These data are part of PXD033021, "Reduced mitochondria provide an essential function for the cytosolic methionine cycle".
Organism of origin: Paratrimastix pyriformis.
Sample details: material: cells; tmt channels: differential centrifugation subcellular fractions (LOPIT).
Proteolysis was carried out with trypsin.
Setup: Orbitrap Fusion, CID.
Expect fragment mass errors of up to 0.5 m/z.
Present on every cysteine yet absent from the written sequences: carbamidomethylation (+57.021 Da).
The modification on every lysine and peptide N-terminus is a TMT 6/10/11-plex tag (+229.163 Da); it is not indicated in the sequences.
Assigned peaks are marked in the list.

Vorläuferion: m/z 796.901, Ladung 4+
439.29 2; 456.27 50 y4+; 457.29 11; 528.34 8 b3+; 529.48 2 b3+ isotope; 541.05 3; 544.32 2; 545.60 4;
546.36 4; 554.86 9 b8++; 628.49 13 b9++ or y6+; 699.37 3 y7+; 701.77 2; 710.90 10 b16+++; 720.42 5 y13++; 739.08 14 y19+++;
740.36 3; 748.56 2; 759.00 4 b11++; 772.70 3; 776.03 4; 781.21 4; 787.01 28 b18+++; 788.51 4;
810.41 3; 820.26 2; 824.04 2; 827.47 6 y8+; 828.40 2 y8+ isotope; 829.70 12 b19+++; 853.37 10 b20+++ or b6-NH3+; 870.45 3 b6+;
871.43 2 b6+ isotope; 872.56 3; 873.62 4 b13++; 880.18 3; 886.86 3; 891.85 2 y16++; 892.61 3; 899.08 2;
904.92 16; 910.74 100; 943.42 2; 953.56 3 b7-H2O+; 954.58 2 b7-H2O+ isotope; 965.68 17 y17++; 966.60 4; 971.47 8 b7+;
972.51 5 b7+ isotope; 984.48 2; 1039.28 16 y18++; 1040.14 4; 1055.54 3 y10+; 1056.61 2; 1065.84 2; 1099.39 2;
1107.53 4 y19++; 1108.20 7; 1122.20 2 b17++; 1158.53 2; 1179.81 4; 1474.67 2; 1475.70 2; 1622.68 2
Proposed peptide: NLAPNMTHFFNNDRLDLDQAGDPALR (prob. 99%)
Chemical formula: C135[13C]4H215N40[15N]O43S; Calculated monoisotopic mass: 3183.5723 Da; Matched intensity: 53%; Bond coverage: 13 of 25; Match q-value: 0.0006; Neutral mass: 3183.575 Da